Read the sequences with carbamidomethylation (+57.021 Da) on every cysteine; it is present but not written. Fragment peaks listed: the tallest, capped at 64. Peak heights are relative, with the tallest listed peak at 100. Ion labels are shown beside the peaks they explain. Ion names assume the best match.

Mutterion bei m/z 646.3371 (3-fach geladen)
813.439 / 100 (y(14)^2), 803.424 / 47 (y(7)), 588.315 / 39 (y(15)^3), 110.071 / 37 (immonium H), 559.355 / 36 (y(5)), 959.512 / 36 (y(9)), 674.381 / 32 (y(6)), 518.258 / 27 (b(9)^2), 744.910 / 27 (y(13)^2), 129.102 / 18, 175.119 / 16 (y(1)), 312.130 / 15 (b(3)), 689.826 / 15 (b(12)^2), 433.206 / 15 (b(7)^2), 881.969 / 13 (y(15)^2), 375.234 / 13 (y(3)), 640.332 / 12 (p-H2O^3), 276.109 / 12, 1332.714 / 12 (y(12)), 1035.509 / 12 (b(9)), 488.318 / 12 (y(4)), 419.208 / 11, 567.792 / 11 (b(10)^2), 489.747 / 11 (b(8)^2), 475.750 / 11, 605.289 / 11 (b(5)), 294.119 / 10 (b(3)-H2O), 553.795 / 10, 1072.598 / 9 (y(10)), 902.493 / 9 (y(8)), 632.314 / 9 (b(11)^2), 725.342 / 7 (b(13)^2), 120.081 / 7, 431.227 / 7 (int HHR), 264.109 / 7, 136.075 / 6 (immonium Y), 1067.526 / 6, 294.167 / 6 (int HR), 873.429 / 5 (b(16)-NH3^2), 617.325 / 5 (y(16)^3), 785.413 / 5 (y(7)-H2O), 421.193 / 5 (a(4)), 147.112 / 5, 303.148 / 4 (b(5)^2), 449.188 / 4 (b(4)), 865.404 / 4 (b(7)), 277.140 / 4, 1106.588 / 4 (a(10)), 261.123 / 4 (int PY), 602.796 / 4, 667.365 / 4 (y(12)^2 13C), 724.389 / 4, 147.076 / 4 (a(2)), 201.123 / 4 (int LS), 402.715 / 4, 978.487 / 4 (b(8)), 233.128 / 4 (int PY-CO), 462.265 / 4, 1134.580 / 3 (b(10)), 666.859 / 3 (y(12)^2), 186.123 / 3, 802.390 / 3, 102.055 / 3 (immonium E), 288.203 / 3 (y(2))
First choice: SSHHRPYLGVEDALSIR
Probability correct: 0.99
Chemical formula: C84H133N27O26
Precursor mass error: -1.1 ppm
Bonds covered: 15 of 16
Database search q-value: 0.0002
Organism: Homo sapiens
Measured neutral mass: 1935.989 Da
Residues the ladder does not order: P6-Y7

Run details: The sample was prepared from Homo sapiens. Digested with trypsin. The instrument in this experiment was Q Exactive; ions were fragmented by HCD.